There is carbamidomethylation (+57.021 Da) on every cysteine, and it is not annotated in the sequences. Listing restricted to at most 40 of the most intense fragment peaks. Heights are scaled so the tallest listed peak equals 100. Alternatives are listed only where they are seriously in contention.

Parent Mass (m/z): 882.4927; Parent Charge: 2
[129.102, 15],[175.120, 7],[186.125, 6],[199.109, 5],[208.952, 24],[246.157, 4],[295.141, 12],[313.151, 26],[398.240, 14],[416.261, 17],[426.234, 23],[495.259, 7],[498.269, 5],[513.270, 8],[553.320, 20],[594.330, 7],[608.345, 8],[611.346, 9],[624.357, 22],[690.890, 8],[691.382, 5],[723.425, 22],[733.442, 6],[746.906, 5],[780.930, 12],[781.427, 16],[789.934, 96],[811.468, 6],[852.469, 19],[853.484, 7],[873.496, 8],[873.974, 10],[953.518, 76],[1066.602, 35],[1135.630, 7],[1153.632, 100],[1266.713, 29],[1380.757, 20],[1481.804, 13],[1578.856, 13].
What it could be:
1) GKPTNLSITEVAHGLAR, 99%
PTMs: none
Calculated monoisotopic mass: 1762.9690 Da
Bonds covered: 14 of 16
Observed mass: 1762.971 Da
Order not shown by the fragments: G1-K2, G14-L15
Annotation:
- 1153.632: y11+
- 789.934: y15++
- 953.518: y9+
- 1066.602: y10+
- 1266.713: y12+
- 313.151: int(PTN)
- 426.234: int(PTNL)
- 723.425: y7+
- 624.357: y6+
- 553.320: y5+
- 1380.757: y13+
- 852.469: y8+
- 416.261: y4+
- 781.427: y15-NH3++
- 1578.856: y15+
- 1481.804: y14+
- 780.930: y15-H2O++
- 295.141: int(PTN-H2O)
- 873.974: parent-NH3++
- 611.346: b6+
- 690.890: y13++
- 513.270: int(PTNLS)
- 594.330: b6-NH3+
- 1135.630: y11-H2O+
- 175.120: y1+
- 186.125: b2+
- 811.468: b8+
- 199.109: int(PT)
- 498.269: b5+
- 246.157: y2+

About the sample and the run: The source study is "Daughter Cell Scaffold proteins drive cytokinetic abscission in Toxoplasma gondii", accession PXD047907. The sample under study is from Toxoplasma gondii GT1. Tachyzoite lysates immunoprecipitated with anti-HA (Protein A beads); inputs urea/trypsin digested, IPs digested with iST kit (Trypsin/LysC); nanoLC C18 90 min gradient on Q Exactive HF, DDA top20 HCD. The sample: material: tachyzoites. Digest: trypsin.